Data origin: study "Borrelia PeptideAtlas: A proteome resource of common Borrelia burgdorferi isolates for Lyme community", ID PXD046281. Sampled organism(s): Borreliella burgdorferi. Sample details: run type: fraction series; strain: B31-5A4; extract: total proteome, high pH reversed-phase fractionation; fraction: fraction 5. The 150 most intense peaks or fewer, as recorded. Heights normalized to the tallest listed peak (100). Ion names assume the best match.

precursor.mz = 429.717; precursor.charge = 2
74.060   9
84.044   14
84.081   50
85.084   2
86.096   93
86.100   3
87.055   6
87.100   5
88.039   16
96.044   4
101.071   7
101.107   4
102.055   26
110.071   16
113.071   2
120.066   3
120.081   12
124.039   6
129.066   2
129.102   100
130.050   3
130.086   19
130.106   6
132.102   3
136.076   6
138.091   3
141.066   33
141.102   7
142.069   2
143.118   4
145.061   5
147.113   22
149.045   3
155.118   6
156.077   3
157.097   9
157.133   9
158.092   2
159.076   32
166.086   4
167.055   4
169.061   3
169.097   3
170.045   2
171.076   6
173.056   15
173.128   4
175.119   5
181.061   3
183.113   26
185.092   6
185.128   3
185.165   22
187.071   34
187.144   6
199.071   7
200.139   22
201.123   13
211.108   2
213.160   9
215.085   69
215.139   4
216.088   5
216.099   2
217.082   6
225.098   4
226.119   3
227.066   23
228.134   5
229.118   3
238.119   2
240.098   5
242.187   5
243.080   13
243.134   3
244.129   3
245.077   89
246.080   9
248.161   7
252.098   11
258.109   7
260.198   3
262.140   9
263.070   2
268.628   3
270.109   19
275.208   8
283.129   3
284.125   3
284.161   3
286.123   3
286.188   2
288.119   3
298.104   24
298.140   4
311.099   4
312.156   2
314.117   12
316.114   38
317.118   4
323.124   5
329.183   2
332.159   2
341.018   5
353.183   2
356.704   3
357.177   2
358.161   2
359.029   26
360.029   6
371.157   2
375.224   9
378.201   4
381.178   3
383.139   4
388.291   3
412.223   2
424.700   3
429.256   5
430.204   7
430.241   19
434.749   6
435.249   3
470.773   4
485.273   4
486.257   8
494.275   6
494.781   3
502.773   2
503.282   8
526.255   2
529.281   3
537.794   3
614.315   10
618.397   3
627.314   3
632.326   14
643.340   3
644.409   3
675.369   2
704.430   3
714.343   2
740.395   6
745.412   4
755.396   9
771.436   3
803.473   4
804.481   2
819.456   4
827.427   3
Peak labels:
* 147.113 = y1 +K
* 262.140 = y2 +N[Deamidated]
* 503.282 = y4 +IQ
* 632.326 = y5 +E
* 130.050 = b1 +[Acetyl]-S
* 129.102 = y1-H2O
* 130.086 = y1-NH3
* 244.129 = y2-H2O
* 485.273 = y4-H2O
* 486.257 = y4-NH3
* 614.315 = y5-H2O
* 102.055 = a1
* 84.044 = imm(E-H2O)
* 84.081 = imm(K-NH3)
* 86.096 = imm(L/I)
* 101.071 = imm(Q)
* 101.107 = imm(K)
* 85.084 = imm(K-NH3) iso1
* 87.100 = imm(L/I) iso1
* 130.106 = y1-H2O iso1
Proposed peptides:
  [Acetyl]-SPEIQN[Deamidated]K | 75%
  [Acetyl]-SPEQIN[Deamidated]K | 10%
Two adjacent residues could be the other way round.